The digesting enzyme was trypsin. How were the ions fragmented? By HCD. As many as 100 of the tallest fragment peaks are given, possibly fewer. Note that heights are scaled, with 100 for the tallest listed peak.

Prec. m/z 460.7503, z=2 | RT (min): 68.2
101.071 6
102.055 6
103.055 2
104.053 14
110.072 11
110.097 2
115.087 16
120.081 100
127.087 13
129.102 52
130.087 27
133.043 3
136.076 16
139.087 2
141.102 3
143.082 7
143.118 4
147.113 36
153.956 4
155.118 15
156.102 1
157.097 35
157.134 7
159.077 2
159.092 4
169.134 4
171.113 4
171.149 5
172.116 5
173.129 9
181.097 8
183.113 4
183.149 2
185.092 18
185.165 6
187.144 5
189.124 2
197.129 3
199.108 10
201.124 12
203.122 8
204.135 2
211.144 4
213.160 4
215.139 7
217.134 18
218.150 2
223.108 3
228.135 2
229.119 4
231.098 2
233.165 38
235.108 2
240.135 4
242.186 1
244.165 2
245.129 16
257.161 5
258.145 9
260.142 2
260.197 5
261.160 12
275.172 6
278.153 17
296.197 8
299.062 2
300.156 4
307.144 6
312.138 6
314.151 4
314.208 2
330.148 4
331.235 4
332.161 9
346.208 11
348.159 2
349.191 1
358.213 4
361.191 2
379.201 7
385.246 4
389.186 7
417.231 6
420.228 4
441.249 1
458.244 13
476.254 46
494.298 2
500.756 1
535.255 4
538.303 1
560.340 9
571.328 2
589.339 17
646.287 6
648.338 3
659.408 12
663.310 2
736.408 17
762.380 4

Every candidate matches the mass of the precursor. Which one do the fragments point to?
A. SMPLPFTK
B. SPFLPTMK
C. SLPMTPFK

(B)

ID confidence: almost certain, 99%
Annotation: {"147.11": "y1", "278.15": "y2", "379.20": "y3", "476.25": "y4", "589.34": "y5", "736.41": "y6", "417.23": "y7^2", "185.09": "b2", "332.16": "b3", "129.10": "y1-18", "130.09": "y1-17", "260.14": "y2-18", "361.19": "y3-18", "458.24": "y4-18", "571.33": "y5-18", "314.15": "b3-18", "157.10": "a2", "171.11": "int(PT-28)", "181.10": "int(PT-18)", "183.15": "int(LP-28)", "199.11": "int(PT)", "211.14": "int(LP)", "217.13": "int(PF-28)", "233.17": "int(FL-28)", "245.13": "int(PF)", "261.16": "int(FL)", "312.14": "int(PTM-18)", "330.15": "int(PTM)", "358.21": "int(PFL)", "104.05": "immonium M", "120.08": "immonium F"}